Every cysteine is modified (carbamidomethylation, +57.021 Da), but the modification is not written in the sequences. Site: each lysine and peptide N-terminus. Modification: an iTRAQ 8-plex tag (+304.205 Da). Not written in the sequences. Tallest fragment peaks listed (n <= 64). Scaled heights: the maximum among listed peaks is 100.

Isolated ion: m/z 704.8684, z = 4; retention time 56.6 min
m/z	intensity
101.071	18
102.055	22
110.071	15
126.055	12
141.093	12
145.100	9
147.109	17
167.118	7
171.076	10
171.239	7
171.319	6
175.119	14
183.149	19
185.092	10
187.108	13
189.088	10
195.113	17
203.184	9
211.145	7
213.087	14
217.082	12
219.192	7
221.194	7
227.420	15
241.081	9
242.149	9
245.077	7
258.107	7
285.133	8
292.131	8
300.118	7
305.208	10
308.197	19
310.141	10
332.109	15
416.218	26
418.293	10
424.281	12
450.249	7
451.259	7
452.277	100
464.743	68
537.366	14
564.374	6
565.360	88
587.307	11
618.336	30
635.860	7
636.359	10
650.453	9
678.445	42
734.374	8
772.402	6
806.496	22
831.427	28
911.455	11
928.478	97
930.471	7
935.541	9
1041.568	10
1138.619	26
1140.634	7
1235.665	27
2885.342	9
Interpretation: FLLQETSEDVDPPLPPFHFQR
Conf.: 0.99
Modified residues: only the fixed ones
Formula: C124[13C]7H194N31[15N]O37
Calculated mass: 2815.4488 Da
Error: -1.5 ppm
Matched intensity: 81%
Backbone bonds with an ion: 14 of 20
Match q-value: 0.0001
Measured neutral mass: 2815.444 Da
Peak annotations: 101.07 [Q immonium]; 102.06 [E immonium]; 110.07 [H immonium]; 167.12 [int. PP-CO]; 171.08 [int. TS-H2O]; 175.12 [y1]; 183.15 [int. PL-CO]; 185.09 [int. DP-CO]; 189.09 [int. TS]; 195.11 [int. PP]; 211.15 [int. PL]; 213.09 [int. DP]; 217.08 [int. SE]; 242.15 [int. LQ]; 245.08 [int. ED]; 258.11 [int. QE]; 285.13 [int. FH]; 308.20 [int. PPL]; 310.14 [int. DPP]; 332.11 [int. SED]; 416.22 [y6^2]; 424.28 [a1]; 450.25 [y3]; 452.28 [b1]; 464.74 [y7^2]; 537.37 [a2]; 565.36 [b2]; 587.31 [y4]; 618.34 [y10^2]; 650.45 [a3]; 678.45 [b3]; 734.37 [y5]; 806.50 [b4]; 831.43 [y6]; 911.46 [y7-NH3]; 928.48 [y7]; 935.54 [b5]; 1041.57 [y8]; 1138.62 [y9]; 1235.67 [y10]

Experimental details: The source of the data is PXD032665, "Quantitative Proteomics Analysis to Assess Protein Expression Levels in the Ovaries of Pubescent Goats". The sample comes from Capra hircus. The sample: strain: Anhui white goat; material: ovary; itraq mix: prepubertal and pubertal ovaries. Cleaved with trypsin. Tandem mass spectra were obtained on Q Exactive HF.